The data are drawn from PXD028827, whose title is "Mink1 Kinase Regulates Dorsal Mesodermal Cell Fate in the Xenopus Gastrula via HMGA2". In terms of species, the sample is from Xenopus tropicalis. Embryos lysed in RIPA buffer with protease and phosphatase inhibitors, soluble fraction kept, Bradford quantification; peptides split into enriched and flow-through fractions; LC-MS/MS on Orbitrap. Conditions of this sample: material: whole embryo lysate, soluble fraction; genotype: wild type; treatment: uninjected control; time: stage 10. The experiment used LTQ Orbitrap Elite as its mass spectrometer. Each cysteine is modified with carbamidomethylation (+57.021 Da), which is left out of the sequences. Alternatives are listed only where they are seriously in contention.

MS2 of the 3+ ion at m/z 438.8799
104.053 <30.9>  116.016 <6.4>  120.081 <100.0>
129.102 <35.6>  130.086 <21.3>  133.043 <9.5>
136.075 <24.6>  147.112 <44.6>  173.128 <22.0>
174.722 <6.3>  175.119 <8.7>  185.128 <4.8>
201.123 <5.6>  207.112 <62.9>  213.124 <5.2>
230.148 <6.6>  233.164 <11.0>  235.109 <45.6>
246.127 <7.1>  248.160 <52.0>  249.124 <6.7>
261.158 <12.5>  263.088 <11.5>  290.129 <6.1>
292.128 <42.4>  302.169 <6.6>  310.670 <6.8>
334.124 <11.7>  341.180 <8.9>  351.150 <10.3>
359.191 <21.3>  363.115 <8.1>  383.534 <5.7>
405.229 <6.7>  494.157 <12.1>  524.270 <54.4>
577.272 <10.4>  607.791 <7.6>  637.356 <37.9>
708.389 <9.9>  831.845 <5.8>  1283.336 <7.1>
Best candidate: MMACLALFETK
Probability: 99%
Molecular formula: C57H95N13O16S3
Theoretical neutral mass: 1313.6182 Da
Precursor mass error: -0.2 ppm
Precursor neutral mass: 1313.618 Da
Interpreted peaks:
imm M: 104.053
imm F: 120.081
y1-H2O: 129.102
y1-NH3: 130.086
imm C(cam): 133.043
y1: 147.112
internal-LA: 185.128
y2-H2O: 230.148
internal-LF-CO: 233.164
y2: 248.160
internal-LF: 261.158
b2: 263.088
y5-NH3 2+: 310.670
b3: 334.124
y3-H2O: 359.191
internal-MAC: 363.115
b4: 494.157
y4: 524.270
y5: 637.356
y6: 708.389